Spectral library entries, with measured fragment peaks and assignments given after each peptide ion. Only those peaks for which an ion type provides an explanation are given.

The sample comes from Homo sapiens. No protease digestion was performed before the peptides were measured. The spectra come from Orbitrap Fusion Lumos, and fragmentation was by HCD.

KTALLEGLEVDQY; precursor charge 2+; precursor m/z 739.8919
136.0754 / 34.75 [imm(Y)]
182.0809 / 21.59 [y1]
292.1291 / 34.71 [y2-18]
293.1136 / 29.25 [y2-17]
300.1550 / 19.29 [internal LEG]
310.1406 / 15.38 [y2]
343.1610 / 12.73 [internal VDQ]
408.1403 / 27.36 [y3-17]
414.2710 / 18.00 [b4]
527.3550 / 26.46 [b5]
656.3973 / 26.13 [b6]
713.4177 / 16.98 [b7]
826.5065 / 38.03 [b8]
955.5468 / 100.00 [b9]
1054.6154 / 52.61 [b10]
1169.6376 / 42.15 [b11]
Certainty: 99%

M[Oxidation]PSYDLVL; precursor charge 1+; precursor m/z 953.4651
136.0757 / 19.20 [imm(Y)]
181.0974 / 49.56 [b2-64]
217.1006 / 15.94 [a2]
245.0954 / 94.34 [b2]
268.1292 / 21.00 [b3-64]
332.1274 / 28.42 [b3]
366.1292 / 55.32 [internal SYD]
392.1818 / 22.64 [internal YDL]
463.1829 / 100.00 [internal PSYD]
477.1818 / 19.17 [b4-18]
479.2136 / 16.16 [internal SYDL]
546.2206 / 66.06 [b5-64]
576.2674 / 54.74 [internal PSYDL]
592.2076 / 23.60 [b5-18]
610.2178 / 77.44 [b5]
659.3030 / 61.77 [b6-64]
675.3351 / 31.81 [internal PSYDLV]
695.3059 / 51.61 [a6]
723.3022 / 56.49 [b6]
758.3746 / 34.40 [b7-64]
889.4652 / 31.84 [parent-64]
Certainty: 99%

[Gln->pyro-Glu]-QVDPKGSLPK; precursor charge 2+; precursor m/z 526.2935
129.1023 / 12.44 [y1-18]
147.1128 / 3.23 [y1]
226.1550 / 9.91 [y2-18]
244.1656 / 18.74 [y2]
363.7290 / 100.00 [y7^2]
483.2927 / 11.68 [y5-18]
501.3029 / 12.46 [y5]
629.3983 / 4.22 [y6]
695.3348 / 2.78 [b7]
726.4499 / 4.91 [y7]
780.4244 / 2.03 [a8]
790.4088 / 3.82 [b8-18]
808.4229 / 5.76 [b8]
Certainty: 99%